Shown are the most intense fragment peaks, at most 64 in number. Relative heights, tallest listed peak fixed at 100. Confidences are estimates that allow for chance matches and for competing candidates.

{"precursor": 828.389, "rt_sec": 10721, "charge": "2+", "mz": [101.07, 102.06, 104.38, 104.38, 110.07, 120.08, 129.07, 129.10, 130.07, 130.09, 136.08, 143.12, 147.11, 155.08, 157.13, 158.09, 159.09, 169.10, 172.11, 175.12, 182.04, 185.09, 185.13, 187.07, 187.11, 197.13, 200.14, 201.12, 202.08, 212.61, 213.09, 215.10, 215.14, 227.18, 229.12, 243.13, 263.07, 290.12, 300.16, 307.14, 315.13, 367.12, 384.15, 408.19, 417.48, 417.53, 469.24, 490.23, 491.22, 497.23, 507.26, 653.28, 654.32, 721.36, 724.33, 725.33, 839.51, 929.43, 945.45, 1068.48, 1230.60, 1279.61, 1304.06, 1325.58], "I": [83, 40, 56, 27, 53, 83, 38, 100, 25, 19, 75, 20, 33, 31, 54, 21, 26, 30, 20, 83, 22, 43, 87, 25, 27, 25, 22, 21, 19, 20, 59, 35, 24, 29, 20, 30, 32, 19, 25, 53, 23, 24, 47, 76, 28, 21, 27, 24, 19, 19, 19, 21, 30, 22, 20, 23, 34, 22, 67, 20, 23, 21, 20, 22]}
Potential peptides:
#1 VDPDGNIYQFVTC[Carbamidomethyl]K (near certain, 99%)
Calculated monoisotopic mass: 1654.7661 Da | Explained intensity: 35% | Backbone bonds with an ion: 6 of 13 | Protein: ABC transporter, substrate-binding protein, family 5 (L490_2316, A0ABR4RG66) | Position in protein: 410-423 | Neutral mass: 1654.763 Da
Assignments:
immonium Q	101.07
immonium F	120.08
y1-H2O	129.10
y1-NH3	130.09
immonium Y	136.08
y1	147.11
a2	187.11
b2	215.10
y2-NH3	290.12
y2	307.14
internal PDGN	384.15
y3	408.19
y4-NH3	490.23
internal PDGNI	497.23
y4	507.26
y7	945.45

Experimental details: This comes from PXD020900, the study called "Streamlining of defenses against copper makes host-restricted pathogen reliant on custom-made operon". Sampled organism(s): Bordetella bronchiseptica. Conditions of this sample: material: cells; medium: Stainer-Scholte medium. The proteins had been digested by trypsin. The instrument used was Q Exactive.